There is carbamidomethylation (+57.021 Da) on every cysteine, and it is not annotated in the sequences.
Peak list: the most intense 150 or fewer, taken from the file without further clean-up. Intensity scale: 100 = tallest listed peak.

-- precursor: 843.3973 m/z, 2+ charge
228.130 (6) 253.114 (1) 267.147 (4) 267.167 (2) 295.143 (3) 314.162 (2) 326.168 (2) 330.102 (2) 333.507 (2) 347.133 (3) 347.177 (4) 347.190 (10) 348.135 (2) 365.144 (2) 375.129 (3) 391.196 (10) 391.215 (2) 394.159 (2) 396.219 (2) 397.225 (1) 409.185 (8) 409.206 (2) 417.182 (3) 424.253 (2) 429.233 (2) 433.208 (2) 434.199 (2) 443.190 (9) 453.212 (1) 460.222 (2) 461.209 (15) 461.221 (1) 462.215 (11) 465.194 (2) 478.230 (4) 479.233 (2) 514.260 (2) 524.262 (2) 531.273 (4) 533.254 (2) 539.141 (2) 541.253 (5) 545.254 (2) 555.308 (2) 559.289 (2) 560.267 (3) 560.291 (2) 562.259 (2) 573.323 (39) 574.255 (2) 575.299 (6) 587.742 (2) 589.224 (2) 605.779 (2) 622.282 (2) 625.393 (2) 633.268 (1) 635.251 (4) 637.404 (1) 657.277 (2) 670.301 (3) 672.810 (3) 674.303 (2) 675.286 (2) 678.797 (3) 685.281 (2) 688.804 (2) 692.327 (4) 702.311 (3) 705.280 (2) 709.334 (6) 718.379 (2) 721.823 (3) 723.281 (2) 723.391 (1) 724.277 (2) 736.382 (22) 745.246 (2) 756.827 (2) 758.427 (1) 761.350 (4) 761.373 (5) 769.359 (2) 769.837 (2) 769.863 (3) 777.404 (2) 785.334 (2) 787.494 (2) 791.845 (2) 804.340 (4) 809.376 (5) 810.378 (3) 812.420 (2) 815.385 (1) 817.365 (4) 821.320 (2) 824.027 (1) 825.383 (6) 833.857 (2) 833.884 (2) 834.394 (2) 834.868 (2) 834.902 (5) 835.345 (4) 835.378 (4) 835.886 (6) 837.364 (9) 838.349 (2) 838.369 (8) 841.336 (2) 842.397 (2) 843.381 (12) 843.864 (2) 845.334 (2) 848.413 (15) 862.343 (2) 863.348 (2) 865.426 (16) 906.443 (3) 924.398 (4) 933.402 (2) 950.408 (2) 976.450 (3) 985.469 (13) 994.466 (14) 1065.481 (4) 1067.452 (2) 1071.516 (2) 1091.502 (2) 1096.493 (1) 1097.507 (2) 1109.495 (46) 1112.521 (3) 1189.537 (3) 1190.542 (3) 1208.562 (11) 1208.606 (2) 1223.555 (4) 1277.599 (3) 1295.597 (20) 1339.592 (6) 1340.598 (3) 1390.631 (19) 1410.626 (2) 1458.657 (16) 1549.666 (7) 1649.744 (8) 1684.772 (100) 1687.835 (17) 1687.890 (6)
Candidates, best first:
1. LNYSVDEEYPDLTK: almost certain, 99%
Modifications: none; Formula: C75H112N16O28; Precursor mass error: -1.9 ppm; Backbone bonds with an ion: 8 of 13; Precursor neutral mass: 1684.780 Da; Order not fixed by the main ion series: L1-N2, P10-K14
Fragment annotation:
228.130	b2
326.168	int PDL
347.133	int NYS-18
348.135	int NYS-18 isotope
365.144	int NYS
391.196	b3
460.222	b4-18
465.194	int YSVD
478.230	b4
479.233	b4 isotope
555.308	y5-18
559.289	b5-18
560.267	b5-17
573.323	y5
674.303	b6-18
675.286	b6-17
692.327	b6
718.379	y6-18
736.382	y6
804.340	b7-17
834.394	prec-18^2+
834.868	prec-17^2+
834.902	prec-18^2+ isotope
848.413	y7-17
865.426	y7
950.408	b8
976.450	y8-18
994.466	y8
1109.495	y9
1208.562	y10
1277.599	y11-18
1295.597	y11
1458.657	y12
Probably co-isolated: FFNYQHSWIDAEK, charge 2, m/z 842.89; its peaks: b2 295.143, y3 347.190, b3 409.185, y4 462.215, y5 575.299, b6 837.364, b7 924.398, y8 985.469, b9 1223.555, y11 1390.631

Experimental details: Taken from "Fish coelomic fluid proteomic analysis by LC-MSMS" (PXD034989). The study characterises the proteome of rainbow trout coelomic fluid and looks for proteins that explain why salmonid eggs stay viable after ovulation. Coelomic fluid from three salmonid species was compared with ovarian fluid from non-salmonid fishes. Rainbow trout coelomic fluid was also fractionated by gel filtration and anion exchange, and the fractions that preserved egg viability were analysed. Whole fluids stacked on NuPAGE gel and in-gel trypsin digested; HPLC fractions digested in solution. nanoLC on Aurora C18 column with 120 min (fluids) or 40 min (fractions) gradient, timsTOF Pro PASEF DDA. Proteins were proteolysed with trypsin. Tandem mass spectra were obtained on timsTOF Pro.